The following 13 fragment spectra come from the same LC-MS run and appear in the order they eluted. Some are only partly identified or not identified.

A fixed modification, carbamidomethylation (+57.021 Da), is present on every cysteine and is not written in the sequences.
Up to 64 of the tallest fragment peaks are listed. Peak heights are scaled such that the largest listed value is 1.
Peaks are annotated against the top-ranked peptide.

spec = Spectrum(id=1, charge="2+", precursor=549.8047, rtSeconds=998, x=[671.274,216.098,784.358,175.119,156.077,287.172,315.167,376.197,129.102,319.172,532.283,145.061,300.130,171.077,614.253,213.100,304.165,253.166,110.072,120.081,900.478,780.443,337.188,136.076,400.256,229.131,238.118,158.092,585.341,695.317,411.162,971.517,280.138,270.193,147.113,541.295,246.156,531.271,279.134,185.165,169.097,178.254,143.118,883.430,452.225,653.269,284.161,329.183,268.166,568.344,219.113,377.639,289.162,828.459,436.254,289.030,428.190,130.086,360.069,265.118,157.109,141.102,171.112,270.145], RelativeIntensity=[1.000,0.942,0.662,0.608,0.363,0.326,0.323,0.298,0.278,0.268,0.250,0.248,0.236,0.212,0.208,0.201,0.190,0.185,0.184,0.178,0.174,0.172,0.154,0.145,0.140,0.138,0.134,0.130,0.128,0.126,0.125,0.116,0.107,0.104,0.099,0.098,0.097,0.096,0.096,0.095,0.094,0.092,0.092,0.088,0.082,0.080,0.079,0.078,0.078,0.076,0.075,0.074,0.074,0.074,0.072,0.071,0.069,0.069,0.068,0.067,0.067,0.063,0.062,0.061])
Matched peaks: 175.119 y1 +R, 319.172 y3 +GS, 828.459 y8, 780.443 b7, 157.109 y1-H2O, 158.092 y1-NH3, 541.295 prec-NH3++
Proposed peptide: RNPAIIN(deam)GSR
ID confidence: 0.40
Competing matches: other - 0.60

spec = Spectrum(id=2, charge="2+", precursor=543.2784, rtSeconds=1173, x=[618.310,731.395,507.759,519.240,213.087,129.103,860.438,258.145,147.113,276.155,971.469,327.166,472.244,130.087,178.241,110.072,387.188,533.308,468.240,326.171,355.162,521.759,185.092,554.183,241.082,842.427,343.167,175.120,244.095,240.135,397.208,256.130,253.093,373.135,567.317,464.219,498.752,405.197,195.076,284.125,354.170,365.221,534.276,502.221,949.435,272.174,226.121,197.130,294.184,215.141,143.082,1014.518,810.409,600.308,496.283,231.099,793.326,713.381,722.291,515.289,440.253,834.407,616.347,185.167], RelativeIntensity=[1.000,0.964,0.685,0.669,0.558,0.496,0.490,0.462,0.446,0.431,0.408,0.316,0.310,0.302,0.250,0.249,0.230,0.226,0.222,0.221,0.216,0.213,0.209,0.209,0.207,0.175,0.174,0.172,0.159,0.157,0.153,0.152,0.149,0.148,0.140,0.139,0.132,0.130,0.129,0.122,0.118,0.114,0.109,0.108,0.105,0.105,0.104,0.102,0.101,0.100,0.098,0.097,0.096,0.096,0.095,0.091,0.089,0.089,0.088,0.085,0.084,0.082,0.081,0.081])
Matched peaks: 147.113 y1 +K, 276.155 y2 +E, 405.197 y3 +E, 519.240 y4 +N, 618.310 y5 +V, 731.395 y6 +L, 860.438 y7 +E, 472.244 y8++ +T(-h2o), 1014.518 y9 +A, 507.759 y9++, 143.082 b2 +AA, 226.121 b3 +T(-h2o), 355.162 b4 +E, 468.240 b5 +L, 567.317 b6 +V, 810.409 b8 +NE, 129.103 y1-H2O, 130.087 y1-NH3, 258.145 y2-H2O, 387.188 y3-H2O, 502.221 y4-NH3, 600.308 y5-H2O, 713.381 y6-H2O, 842.427 y7-H2O, 498.752 y9-H2O++, 327.166 a4, 440.253 a5, 534.276 prec-H2O++, 185.092 T(-h2o)E-CO internal, 195.076 T(-h2o)E-H2O internal, 213.087 T(-h2o)E internal, 244.095 NE internal, 284.125 AT(-h2o)E internal, 326.171 T(-h2o)EL internal, 373.135 NEE internal, 397.208 AT(-h2o)EL internal
Proposed peptide: AAT(-h2o)ELVNEEK
ID confidence: 0.85
Competing matches: AATE(-h2o)LVNEEK - 0.05
Same sequence; the site is what is uncertain.
Precursor mass error: +2.0 ppm
Bond coverage: 9 of 9

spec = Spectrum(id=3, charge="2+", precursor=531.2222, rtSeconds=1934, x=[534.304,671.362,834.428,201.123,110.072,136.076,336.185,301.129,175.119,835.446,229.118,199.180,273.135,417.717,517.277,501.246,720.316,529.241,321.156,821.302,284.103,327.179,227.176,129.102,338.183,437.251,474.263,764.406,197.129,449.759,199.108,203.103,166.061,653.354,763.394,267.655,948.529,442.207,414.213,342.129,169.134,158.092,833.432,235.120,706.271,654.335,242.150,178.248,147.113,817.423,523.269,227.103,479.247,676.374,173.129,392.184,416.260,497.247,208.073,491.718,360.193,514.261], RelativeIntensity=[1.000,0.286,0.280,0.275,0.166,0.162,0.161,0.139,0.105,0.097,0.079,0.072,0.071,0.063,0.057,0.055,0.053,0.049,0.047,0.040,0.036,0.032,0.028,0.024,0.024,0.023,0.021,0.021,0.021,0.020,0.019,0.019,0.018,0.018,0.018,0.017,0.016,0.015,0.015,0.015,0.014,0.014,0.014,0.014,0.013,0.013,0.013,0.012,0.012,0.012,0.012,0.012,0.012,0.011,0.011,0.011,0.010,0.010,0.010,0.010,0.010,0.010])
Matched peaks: -
Proposed peptide: not identified

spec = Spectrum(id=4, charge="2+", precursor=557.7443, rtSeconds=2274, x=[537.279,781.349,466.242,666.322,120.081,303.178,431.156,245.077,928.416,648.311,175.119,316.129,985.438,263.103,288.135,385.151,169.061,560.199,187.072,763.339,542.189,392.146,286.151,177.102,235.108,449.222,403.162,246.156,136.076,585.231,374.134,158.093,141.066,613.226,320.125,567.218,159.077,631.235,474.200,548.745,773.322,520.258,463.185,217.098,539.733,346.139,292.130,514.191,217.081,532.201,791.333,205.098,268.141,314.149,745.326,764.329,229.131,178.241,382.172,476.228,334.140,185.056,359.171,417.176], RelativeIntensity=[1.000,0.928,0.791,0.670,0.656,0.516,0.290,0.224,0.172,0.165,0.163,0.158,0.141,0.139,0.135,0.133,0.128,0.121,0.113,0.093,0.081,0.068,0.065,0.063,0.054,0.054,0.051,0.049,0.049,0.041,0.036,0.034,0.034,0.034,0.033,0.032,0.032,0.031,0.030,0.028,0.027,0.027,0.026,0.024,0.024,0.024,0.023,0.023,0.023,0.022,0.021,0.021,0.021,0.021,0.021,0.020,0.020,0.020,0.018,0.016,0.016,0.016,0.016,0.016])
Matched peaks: 175.119 y1 +R, 246.156 y2 +A, 303.178 y3 +G, 466.242 y4 +Y, 537.279 y5 +A, 666.322 y6 +E, 781.349 y7 +D, 928.416 y8 +F, 985.438 y9 +G, 187.072 b2 +EG, 334.140 b3 +F, 158.093 y1-NH3, 229.131 y2-NH3, 286.151 y3-NH3, 648.311 y6-H2O, 763.339 y7-H2O, 764.329 y7-NH3, 382.172 y7-H2O++, 169.061 b2-H2O, 316.129 b3-H2O, 431.156 b4-H2O, 560.199 b5-H2O, 631.235 b6-H2O, 159.077 a2, 548.745 prec-H2O++, 177.102 GF-CO internal, 205.098 GF internal, 217.081 DE-CO internal, 235.108 AY internal, 245.077 DE internal, 263.103 FD internal, 292.130 AYG internal, 320.125 GFD internal, 374.134 FDE-H2O internal, 392.146 FDE internal, 463.185 FDEA internal, 120.081 imm. F, 136.076 imm. Y
Proposed peptide: EGFDEAYGAR
ID confidence: 0.99
Precursor mass error: +1.2 ppm
Bond coverage: 9 of 9

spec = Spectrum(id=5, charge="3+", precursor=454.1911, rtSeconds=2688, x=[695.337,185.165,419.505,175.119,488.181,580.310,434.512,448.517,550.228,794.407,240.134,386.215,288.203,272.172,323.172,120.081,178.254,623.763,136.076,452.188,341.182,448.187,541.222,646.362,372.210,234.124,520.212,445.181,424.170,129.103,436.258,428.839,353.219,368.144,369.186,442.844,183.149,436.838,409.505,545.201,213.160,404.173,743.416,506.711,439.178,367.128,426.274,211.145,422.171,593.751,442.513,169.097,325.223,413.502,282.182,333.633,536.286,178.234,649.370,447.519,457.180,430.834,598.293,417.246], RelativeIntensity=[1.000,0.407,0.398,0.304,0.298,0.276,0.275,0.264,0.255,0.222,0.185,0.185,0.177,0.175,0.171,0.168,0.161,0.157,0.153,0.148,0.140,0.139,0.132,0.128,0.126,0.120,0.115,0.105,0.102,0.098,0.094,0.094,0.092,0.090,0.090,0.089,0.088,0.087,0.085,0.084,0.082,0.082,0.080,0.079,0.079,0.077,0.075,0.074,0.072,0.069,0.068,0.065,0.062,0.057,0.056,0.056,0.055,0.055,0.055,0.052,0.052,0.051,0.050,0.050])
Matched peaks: 175.119 y1 +R, 272.172 y2 +P, 386.215 y3 +N, 457.180 y7++, 506.711 y8++ +V, 550.228 y9++ +S, 623.763 y10++ +F, 369.186 y3-NH3, 541.222 y9-H2O++, 234.124 a2, 448.187 prec-H2O+++, 448.517 prec-NH3+++, 120.081 imm. F, 136.076 imm. Y
Proposed peptide: NFSVYNPDNPR + a calcium ion in place of two protons (+37.947 Da) (site open)
ID confidence: 0.90

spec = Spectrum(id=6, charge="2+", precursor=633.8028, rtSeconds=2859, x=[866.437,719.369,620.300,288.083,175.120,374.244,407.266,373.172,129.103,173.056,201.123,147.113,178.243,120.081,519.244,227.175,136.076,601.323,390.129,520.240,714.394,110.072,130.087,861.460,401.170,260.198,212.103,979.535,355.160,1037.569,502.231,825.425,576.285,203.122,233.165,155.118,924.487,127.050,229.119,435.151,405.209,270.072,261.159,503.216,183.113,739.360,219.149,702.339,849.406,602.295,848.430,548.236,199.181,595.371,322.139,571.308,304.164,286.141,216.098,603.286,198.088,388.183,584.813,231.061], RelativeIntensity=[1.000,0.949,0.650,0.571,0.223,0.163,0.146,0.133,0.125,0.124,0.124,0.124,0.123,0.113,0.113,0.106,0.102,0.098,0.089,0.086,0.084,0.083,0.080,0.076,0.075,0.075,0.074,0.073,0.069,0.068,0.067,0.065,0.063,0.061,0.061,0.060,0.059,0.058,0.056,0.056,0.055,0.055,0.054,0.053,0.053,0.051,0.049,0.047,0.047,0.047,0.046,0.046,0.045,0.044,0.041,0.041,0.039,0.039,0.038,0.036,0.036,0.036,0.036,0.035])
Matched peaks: 175.120 y1 +R, 304.164 y2 +E, 405.209 y3 +T, 620.300 y5 +TN, 719.369 y6 +V, 866.437 y7 +F, 979.535 y8 +L, 173.056 b2 +GD, 288.083 b3 +D, 401.170 b4 +L, 548.236 b5 +F, 388.183 y3-NH3, 502.231 y4-NH3, 602.295 y5-H2O, 702.339 y6-NH3, 848.430 y7-H2O, 849.406 y7-NH3, 270.072 b3-H2O, 373.172 a4, 520.240 a5, 183.113 VT-H2O internal, 198.088 TN-H2O internal, 201.123 VT internal, 216.098 TN internal, 229.119 DL internal, 231.061 DD internal, 233.165 LF-CO internal, 261.159 LF internal, 120.081 imm. F
Proposed peptide: GDDLFVTNTER
ID confidence: 0.99
Precursor mass error: +1.8 ppm
Bond coverage: 8 of 10
Specificity: one end was not made by the enzyme

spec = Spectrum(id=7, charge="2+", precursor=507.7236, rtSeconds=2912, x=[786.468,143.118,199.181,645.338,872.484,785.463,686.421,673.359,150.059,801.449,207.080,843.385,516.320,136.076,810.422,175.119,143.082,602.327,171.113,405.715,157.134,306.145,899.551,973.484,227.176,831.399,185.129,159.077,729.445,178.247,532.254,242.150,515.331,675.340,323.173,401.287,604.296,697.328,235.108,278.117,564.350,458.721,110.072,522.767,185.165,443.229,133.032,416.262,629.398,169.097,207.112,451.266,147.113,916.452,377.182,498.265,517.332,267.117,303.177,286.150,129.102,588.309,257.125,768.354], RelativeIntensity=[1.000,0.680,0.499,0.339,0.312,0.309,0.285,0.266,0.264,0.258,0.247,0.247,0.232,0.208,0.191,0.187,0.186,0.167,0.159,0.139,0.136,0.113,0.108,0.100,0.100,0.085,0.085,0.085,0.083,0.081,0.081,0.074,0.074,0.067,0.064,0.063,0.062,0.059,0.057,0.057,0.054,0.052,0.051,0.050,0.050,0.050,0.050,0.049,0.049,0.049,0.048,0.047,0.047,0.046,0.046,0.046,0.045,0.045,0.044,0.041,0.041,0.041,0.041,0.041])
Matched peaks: 150.059 y1 +M, 207.080 y2 +G, 278.117 y3 +A, 377.182 y4 +V, 267.117 a2, 136.076 imm. Y
Proposed peptide: YMQQSVAGM
ID confidence: 0.75
Competing matches: other - 0.25

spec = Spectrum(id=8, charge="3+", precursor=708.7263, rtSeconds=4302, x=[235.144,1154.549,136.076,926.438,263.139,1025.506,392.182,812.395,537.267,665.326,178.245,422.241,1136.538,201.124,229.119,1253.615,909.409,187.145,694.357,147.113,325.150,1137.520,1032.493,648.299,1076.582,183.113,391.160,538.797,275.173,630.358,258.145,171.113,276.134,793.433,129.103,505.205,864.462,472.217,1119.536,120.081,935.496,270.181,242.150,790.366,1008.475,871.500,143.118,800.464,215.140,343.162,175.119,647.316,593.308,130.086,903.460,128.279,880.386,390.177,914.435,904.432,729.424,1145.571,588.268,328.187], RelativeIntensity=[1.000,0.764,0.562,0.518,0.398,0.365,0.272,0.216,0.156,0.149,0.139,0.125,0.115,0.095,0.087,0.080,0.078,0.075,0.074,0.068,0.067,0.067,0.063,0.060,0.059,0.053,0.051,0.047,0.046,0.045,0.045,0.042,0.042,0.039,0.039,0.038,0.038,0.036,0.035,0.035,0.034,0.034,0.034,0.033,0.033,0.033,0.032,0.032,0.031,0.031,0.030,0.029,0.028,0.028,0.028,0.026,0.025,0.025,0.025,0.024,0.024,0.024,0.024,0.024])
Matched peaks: 175.119 y1 +R, 593.308 y5, 694.357 y6 +T, 864.462 y8 +AV, 935.496 y9 +A, 242.150 b2 +IQ, 1076.582 b11, 538.797 b11++, 630.358 y6-CH4SO, 729.424 y7-CH4SO, 800.464 y8-CH4SO, 871.500 y9-CH4SO
Proposed peptide: IQLAHVASAQGLAAVTTIM(ox)GR
ID confidence: 0.55
Competing matches: other - 0.45

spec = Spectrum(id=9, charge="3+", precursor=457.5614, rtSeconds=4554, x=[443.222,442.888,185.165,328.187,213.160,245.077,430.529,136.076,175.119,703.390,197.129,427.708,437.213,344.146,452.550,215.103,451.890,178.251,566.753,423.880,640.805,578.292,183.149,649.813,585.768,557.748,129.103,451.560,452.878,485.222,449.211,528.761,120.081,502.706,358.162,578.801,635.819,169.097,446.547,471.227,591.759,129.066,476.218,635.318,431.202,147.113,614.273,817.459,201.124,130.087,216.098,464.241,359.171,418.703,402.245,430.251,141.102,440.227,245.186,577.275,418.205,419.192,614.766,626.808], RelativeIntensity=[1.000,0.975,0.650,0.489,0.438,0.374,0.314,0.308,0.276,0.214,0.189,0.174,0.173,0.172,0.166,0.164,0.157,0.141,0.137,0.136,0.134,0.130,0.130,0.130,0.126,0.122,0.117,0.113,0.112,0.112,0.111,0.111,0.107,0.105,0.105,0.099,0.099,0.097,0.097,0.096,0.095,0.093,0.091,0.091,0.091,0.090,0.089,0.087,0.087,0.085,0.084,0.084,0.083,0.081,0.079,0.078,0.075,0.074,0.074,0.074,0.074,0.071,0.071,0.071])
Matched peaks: -
Proposed peptide: unknown

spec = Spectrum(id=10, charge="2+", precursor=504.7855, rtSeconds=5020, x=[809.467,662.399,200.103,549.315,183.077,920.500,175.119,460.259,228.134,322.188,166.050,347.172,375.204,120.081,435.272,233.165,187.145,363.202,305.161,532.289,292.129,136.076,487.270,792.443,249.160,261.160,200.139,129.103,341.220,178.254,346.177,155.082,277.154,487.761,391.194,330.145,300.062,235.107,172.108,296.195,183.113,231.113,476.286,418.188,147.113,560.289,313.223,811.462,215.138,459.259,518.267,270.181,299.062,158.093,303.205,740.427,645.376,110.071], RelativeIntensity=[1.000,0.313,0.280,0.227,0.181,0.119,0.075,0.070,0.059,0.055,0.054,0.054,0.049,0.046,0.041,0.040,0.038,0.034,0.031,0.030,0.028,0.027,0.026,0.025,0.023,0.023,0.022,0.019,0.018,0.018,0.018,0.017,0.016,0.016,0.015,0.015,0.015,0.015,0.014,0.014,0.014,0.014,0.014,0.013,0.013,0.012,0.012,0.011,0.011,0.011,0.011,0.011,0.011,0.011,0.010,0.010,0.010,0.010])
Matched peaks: 175.119 y1 +R, 322.188 y2 +F, 435.272 y3 +I, 549.315 y4 +N, 662.399 y5 +L, 809.467 y6 +F, 200.103 b2 +AQ, 347.172 b3 +F, 460.259 b4 +L, 158.093 y1-NH3, 305.161 y2-NH3, 532.289 y4-NH3, 645.376 y5-NH3, 792.443 y6-NH3, 920.500 y7-NH3, 183.077 b2-NH3, 330.145 b3-NH3, 172.108 a2, 200.139 LN-CO internal, 228.134 LN internal, 233.165 FL-CO internal, 261.160 FL internal, 341.220 LNI internal, 375.204 FLN internal, 120.081 imm. F
Proposed peptide: AQFLNIFR
ID confidence: 0.99
Precursor mass error: +1.2 ppm
Bond coverage: 6 of 7
Specificity: one end was not made by the enzyme

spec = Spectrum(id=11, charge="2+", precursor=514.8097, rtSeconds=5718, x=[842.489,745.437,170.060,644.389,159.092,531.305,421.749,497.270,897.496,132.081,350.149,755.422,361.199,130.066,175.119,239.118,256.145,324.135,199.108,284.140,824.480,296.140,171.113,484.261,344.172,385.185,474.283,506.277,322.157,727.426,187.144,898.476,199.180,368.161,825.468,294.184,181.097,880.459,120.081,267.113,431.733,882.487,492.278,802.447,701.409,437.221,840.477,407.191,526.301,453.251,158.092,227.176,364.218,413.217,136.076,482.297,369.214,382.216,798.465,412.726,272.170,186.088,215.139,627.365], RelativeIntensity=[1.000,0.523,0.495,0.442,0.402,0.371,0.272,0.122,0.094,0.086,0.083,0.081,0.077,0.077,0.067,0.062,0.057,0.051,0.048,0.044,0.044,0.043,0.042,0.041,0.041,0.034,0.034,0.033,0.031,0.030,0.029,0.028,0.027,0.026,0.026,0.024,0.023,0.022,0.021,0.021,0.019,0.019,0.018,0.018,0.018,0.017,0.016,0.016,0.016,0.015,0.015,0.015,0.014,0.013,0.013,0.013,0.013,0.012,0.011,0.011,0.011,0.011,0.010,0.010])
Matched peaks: -
Proposed peptide: no peptide assigned

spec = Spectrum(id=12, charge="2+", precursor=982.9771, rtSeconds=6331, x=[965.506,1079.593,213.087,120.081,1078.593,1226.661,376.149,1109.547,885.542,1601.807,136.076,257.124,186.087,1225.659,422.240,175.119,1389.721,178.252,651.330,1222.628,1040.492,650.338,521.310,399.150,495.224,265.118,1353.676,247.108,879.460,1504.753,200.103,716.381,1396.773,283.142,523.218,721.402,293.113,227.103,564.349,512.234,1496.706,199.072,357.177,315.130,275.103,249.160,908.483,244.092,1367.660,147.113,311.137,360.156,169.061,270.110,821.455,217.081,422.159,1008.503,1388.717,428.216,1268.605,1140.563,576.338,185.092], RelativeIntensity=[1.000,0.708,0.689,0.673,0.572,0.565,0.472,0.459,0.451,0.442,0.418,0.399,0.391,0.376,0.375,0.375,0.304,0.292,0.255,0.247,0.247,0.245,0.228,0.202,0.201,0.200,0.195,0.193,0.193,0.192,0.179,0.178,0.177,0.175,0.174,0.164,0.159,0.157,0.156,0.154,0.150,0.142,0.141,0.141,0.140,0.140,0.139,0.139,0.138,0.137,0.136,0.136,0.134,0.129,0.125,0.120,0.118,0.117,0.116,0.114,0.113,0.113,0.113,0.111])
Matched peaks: 175.119 y1 +R, 564.349 y4 +YLI, 821.455 y6 +QE, 908.483 y7 +S, 965.506 y8 +G, 1078.593 y9 +L, 1225.659 y10 +F, 1388.717 y11 +Y, 217.081 b2 +ES, 199.072 b2-H2O, 360.156 FPD internal, 376.149 PDY internal, 523.218 FPDY internal, 120.081 imm. F, 136.076 imm. Y, 1079.593 y9 isotope, 1226.661 y10 isotope, 1389.721 y11 isotope
Proposed peptide: ESFPDYFLGSQEYLIR picked at isotope +1
ID confidence: 0.99
Bond coverage: 9 of 15

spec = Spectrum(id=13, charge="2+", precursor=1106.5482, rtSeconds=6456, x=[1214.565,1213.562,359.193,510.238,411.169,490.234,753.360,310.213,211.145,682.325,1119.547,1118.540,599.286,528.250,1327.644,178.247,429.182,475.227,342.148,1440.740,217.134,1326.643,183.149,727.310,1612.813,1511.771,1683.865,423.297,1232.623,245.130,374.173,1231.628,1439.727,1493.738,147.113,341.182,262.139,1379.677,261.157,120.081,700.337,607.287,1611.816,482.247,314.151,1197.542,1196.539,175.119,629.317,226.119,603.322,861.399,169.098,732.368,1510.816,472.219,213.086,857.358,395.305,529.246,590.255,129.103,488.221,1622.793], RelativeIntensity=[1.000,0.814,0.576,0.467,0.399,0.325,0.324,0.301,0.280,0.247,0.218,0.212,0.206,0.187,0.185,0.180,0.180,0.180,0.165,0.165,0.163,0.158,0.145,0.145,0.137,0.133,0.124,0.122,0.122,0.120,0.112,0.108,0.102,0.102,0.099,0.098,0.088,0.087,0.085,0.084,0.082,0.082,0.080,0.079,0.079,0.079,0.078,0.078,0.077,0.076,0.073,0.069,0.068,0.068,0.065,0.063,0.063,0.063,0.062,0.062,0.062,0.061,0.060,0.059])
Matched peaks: 147.113 y1 +K, 262.139 y2 +D, 359.193 y3 +P, 490.234 y4 +M, 603.322 y5 +I, 732.368 y6 +E, 861.399 y7 +E, 1118.540 y10 +GSI, 1231.628 y11 +I, 129.103 y1-H2O, 341.182 y3-H2O, 472.219 y4-H2O, 700.337 b7-H2O, 120.081 imm. F, 1119.547 y10 isotope, 1232.623 y11 isotope
Proposed peptide: VTSGPFENFIGSIEEIMPDK picked at isotope +2
ID confidence: 0.75
Competing matches: VTSGPFEN(deam)FIGSIEEIMPDK picked at isotope +1 - 0.15
The extra dalton could be deamidation or an isotope peak.

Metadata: Material from Moorella thermoacetica ATCC 39073 was analysed. Sample details: strain: ATCC 39073. Protein digestion was performed with trypsin. These are HCD spectra acquired on Orbitrap Fusion Lumos.